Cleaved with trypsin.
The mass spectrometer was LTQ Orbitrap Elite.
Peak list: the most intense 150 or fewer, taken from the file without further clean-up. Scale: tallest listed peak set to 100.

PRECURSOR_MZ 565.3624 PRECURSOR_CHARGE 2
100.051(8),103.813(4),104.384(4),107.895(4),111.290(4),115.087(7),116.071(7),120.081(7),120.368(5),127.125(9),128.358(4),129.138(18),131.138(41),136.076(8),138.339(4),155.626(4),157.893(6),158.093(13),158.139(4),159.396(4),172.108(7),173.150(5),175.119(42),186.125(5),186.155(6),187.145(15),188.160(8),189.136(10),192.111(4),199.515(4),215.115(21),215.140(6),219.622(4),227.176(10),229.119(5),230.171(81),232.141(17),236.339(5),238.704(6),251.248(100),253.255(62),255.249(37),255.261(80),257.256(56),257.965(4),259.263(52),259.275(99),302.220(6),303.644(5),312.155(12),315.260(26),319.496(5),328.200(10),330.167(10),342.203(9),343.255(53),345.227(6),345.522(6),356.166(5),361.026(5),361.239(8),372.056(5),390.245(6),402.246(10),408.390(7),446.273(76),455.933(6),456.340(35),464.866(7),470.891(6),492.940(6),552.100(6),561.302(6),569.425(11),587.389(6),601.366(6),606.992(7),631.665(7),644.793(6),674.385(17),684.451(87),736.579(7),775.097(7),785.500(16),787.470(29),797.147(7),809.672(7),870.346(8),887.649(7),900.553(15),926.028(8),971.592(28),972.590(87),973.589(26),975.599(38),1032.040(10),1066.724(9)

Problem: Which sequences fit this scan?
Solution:
* (+229.16)-LILDTLGR - high, 99%

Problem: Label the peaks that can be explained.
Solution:
| m/z | ion |
|---|---|
| 127.125 | tag reporter |
| 129.138 | tag reporter |
| 131.138 | tag reporter |
| 158.093 | y1-NH3 |
| 175.119 | y1 |
| 215.115 | y2-NH3 |
| 230.171 | cleaved tag |
| 232.141 | y2 |
| 312.155 | internal-LDT-H2O |
| 315.260 | a1 |
| 328.200 | y3-NH3 |
| 330.167 | internal-LDT |
| 342.203 | internal-ILD |
| 343.255 | b1 |
| 345.227 | y3 |
| 446.273 | y4 |
| 456.340 | b2 |
| 561.302 | y5 |
| 569.425 | b3 |
| 674.385 | y6 |
| 684.451 | b4 |
| 785.500 | b5 |
| 787.470 | y7 |

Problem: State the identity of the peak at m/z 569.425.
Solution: The annotation at m/z 569.425 is b3, which stands for the first 3 residues (LIL), charge 1+.

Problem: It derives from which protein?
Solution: Caspase 2 (MGAL_10B090674, A0A8B6DQI6), residues 56 to 63.

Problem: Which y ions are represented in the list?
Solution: y1, y2, y3, y4, y5, y6 and y7.

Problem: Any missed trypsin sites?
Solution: No.